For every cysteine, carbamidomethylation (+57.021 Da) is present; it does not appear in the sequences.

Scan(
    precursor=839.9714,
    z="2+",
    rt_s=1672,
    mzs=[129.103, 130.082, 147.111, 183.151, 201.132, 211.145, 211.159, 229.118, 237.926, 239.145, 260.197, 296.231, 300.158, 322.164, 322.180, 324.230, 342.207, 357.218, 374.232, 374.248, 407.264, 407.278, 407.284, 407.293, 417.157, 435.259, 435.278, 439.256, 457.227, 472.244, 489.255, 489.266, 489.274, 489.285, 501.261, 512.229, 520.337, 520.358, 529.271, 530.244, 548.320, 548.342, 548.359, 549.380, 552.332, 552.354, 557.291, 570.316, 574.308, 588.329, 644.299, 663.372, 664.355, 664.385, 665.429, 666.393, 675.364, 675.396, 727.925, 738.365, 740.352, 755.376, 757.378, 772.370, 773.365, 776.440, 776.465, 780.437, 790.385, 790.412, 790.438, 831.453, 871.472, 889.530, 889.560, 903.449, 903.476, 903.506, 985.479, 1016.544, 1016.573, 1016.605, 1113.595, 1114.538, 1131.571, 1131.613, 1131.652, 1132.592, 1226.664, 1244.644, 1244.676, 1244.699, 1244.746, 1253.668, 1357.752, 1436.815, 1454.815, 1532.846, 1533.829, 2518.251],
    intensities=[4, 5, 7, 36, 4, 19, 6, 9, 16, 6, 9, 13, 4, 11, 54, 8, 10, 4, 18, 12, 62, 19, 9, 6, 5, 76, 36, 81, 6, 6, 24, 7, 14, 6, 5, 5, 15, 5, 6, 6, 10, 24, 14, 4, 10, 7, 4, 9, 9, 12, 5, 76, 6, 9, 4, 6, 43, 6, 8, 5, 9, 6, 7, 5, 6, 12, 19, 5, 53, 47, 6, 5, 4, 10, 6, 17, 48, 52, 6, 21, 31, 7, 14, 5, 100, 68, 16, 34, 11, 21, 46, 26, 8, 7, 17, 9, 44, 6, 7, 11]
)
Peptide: (-17.03)-QLPIIDLLDSVDNIK, probability 99%
PTMs: cyclisation to pyroglutamate on the N-terminus | Molecular formula: C76H127N17O25 | Calculated mass: 1677.9189 Da | Mass error: +5.6 ppm | Observed mass: 1677.928 Da | Stretches of unproven order: Q1-L2, D12-N13
Explained peaks: 147.111 = y1+ | 260.197 = y2+ | 489.266 = y4+ | 588.329 = y5+ | 675.364 = y6+ | 790.385 = y7+ | 903.476 = y8+ | 1016.573 = y9+ | 1131.571 = y10+ | 1244.676 = y11+ | 1357.752 = y12+ | 1454.815 = y13+ | 322.180 = b3+ | 435.259 = b4+ | 548.342 = b5+ | 663.372 = b6+ | 776.465 = b7+ | 889.530 = b8+ | 1532.846 = b14+ | 129.103 = y1-H2O+ | 357.218 = y3-NH3+ | 472.244 = y4-NH3+ | 570.316 = y5-H2O+ | 772.370 = y7-H2O+ | 773.365 = y7-NH3+ | 1113.595 = y10-H2O+ | 557.291 = y10-H2O++ | 1226.664 = y11-H2O+ | 1436.815 = y13-H2O+ | 407.264 = a4+ | 831.453 = precursor-NH3++ | 183.151 = int(LP-CO) | 211.145 = int(LP) | 229.118 = int(ID) | 439.256 = int(PIID) | 457.227 = int(DLLD)

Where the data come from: The sample comes from Strongyloides stercoralis. Sample conditions: material: infective third-stage larvae (iL3); time: 3 days agar plate culture; extract: RapiGest SF in TEAB lysate, tryptic digest. Enzyme used for proteolysis: trypsin. The experiment used TripleTOF 5600 as its mass spectrometer.